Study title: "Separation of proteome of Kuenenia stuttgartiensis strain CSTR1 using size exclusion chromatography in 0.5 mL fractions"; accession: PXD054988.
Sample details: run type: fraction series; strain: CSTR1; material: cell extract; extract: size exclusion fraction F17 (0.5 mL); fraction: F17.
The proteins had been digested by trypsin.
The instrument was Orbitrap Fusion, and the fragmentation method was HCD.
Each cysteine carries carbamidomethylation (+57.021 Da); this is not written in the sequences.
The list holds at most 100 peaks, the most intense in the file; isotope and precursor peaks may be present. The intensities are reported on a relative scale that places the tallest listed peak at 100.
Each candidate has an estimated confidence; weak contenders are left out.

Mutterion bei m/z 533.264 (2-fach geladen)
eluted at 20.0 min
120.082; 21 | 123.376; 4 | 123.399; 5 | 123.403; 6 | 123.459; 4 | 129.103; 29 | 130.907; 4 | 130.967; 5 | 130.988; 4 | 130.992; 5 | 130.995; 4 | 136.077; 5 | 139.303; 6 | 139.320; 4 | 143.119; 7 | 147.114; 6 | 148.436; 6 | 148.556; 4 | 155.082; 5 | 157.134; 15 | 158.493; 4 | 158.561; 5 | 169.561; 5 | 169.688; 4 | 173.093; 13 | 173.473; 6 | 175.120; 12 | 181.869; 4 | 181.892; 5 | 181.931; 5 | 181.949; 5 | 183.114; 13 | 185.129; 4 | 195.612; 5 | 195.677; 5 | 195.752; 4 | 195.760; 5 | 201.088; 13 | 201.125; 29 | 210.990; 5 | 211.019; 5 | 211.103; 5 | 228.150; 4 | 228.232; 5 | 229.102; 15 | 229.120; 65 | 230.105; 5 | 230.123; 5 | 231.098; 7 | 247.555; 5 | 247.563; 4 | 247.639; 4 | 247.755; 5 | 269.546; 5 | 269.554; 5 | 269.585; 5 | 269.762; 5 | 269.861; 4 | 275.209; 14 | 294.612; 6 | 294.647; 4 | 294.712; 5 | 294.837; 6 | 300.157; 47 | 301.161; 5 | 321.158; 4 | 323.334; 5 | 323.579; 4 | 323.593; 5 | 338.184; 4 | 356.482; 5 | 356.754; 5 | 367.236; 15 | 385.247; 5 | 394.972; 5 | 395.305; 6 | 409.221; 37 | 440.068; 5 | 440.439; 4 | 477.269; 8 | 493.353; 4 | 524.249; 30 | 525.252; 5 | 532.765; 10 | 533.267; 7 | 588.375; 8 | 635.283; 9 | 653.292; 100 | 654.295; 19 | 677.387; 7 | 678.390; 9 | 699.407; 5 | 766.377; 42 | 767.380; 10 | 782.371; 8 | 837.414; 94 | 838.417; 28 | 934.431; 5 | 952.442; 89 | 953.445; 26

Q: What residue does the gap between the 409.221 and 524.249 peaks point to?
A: Gap: 115.028 | Match: aspartate (D) | Residue mass: 115.027

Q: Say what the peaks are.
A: y1 +R (175.120) | y2 +Y (338.184) | y3 +A (409.221) | y4 +D (524.249) | y5 +E (653.292) | y6 +I (766.377) | y7 +A (837.414) | y8 +D (952.442) | b2 +ID (229.120) | b3 +A (300.157) | y2-NH3 (321.158) | y5-H2O (635.283) | y8-H2O (934.431) | a2 (201.125) | prec²⁺ (533.267) | AI-CO internal (157.134) | AI internal (185.129) | imm(Y) (136.077) | b2+i (230.123) | b3+i (301.161) | y4+i (525.252) | y5+i (654.295) | y6+i (767.380) | y7+i (838.417) | y8+i (953.445)

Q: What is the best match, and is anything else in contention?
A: IDAIEDAYR
ID confidence: very strong, 99%

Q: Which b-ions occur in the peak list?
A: b2 and b3.

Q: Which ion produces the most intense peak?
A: Peak at m/z 653.292, assigned y5: the last 5 residues (EDAYR), charge 1+.

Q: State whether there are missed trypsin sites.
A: Missed cleavages: none.